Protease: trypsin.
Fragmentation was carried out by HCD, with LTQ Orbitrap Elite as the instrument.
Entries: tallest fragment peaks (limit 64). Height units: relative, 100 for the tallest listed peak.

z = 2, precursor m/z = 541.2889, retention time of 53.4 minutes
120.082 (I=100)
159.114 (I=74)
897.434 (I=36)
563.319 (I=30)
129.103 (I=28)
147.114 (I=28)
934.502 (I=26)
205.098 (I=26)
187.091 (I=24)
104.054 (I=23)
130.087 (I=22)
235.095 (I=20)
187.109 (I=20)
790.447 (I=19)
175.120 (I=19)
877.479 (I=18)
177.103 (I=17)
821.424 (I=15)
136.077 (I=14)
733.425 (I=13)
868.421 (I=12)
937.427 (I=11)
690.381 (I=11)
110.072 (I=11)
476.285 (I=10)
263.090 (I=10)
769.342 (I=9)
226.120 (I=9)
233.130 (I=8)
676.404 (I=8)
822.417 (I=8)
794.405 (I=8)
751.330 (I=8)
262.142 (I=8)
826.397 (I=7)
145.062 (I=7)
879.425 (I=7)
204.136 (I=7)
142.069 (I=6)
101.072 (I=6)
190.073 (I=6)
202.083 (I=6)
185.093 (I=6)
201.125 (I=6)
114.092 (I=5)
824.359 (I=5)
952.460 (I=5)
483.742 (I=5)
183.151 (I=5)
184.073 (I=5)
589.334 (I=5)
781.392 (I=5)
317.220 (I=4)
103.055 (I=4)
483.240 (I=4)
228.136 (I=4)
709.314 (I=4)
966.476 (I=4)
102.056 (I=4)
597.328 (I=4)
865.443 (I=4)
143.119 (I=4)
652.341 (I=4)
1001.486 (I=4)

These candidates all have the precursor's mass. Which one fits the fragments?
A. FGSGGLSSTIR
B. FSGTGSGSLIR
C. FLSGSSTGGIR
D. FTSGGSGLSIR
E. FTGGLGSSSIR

Candidate A.

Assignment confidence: very high, 99%
Assigned peaks:
- 120.082: immonium F
- 175.120: y1
- 177.103: a2
- 184.073: internal GSG-H2O
- 202.083: internal GSG
- 205.098: b2
- 228.136: internal GGL
- 476.285: y4
- 563.319: y5
- 676.404: y6
- 733.425: y7
- 790.447: y8
- 877.479: y9
- 934.502: y10